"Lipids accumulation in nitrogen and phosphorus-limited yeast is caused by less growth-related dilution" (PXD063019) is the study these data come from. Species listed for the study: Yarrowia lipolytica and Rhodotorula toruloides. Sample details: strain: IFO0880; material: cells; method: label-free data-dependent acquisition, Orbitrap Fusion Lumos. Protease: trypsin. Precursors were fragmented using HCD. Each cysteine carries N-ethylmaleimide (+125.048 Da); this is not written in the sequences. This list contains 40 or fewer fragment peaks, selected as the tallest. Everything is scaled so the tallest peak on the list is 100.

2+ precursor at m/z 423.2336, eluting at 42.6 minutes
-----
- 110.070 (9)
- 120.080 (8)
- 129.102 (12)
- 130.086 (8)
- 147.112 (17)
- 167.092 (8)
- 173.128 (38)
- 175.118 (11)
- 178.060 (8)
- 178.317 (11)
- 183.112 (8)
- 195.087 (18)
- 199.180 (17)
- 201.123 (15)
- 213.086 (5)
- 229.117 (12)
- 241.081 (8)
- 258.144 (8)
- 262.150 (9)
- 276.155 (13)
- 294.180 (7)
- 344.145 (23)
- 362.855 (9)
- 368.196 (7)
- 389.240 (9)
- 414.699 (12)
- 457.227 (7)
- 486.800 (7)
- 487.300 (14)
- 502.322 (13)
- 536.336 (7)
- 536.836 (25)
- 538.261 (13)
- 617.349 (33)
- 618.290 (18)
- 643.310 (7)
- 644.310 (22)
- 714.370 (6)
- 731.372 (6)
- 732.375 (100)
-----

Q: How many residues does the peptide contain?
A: Number of residues: 7.

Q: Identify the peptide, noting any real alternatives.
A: IDDLLEK (prob. 0.99)

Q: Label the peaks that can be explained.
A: 129.102 y_1-H2O, 130.086 y_1-NH3, 147.112 y_1, 201.123 a_2, 229.117 b_2, 258.144 y_2-H2O, 276.155 y_2, 344.145 b_3, 389.240 y_3, 457.227 b_4, 502.322 y_4, 617.349 y_5, 714.370 y_6-H2O, 732.375 y_6

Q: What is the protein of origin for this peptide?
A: RHTO0S31e00562g1_1 (RHTO0S_31e00562g, A0A061BK10, Rhodotorula toruloides), residues 733 to 739 (other genes whose proteins hold it: 2).

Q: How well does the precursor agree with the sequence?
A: Since the calculated m/z is 423.2344, the error works out to -1.8 ppm.

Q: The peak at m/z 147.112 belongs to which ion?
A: m/z 147.112: y_1, the last residue (K), charge 1+.

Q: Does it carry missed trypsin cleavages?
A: None were missed.